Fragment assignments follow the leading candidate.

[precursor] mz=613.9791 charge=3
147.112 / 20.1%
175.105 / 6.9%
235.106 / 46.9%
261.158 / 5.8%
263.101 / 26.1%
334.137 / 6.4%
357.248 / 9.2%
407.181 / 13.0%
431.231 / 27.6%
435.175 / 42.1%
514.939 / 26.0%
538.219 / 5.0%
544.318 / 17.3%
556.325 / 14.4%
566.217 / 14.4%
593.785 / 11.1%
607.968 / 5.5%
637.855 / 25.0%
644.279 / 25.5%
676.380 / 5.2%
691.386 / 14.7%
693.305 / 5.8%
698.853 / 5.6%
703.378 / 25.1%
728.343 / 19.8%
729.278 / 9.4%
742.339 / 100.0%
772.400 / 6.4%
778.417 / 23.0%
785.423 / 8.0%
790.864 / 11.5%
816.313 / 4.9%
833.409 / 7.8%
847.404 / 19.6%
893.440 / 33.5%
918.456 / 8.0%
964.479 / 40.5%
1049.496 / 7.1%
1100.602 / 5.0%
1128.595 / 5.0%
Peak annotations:
m/z 147.112: y1 +K
m/z 357.248: y3 +PI
m/z 556.325: y10++
m/z 637.855: y11++ +Y
m/z 703.378: y12++ +M
m/z 514.939: y13+++ +H
m/z 435.175: b3 +[Gln->pyro-Glu]-QWH
m/z 566.217: b4 +M
m/z 729.278: b5 +Y
m/z 816.313: b6 +S
m/z 644.279: b10++
m/z 742.339: b12++ +PV
m/z 790.864: b13++ +P
m/z 847.404: b14++ +I
m/z 407.181: a3
m/z 538.219: a4
m/z 607.968: p-H2O+++
First choice: [Gln->pyro-Glu]-QWHMYSVTDRPVPIK, 0.99
Modifications: cyclisation to pyroglutamate on the N-terminus
Calculated monoisotopic mass: 1838.9138 Da
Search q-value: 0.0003
Measured neutral mass: 1838.915 Da
Stretches of unproven order: Q1-W2, V7-R10, P11-V12
Looks chimeric with: DFADSFLGAQR/2 at m/z 613.79, with b2 263.101, b3 334.137, y4 431.231, y5 544.318, y6 691.386, y7 778.417, y8 893.440, y9 964.479

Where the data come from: The sample was sourced from Arabidopsis thaliana. The study maps nitrogen-dependent interactomes of the SnRK1 and TOR kinase complexes in Arabidopsis PSB-D cell suspension cultures. Bait fusions were analysed by GSrhino affinity purification or TurboID proximity labeling, in triplicate, under 48 h nitrogen starvation or after 1 mM KNO3 repletion (15 min or 1 h), with wild-type or GFP-TurboID negative controls. Conditions of this sample: strain: PSB-D cell culture; material: cell suspension culture cells. Digestion enzyme: trypsin. MS used: Q Exactive.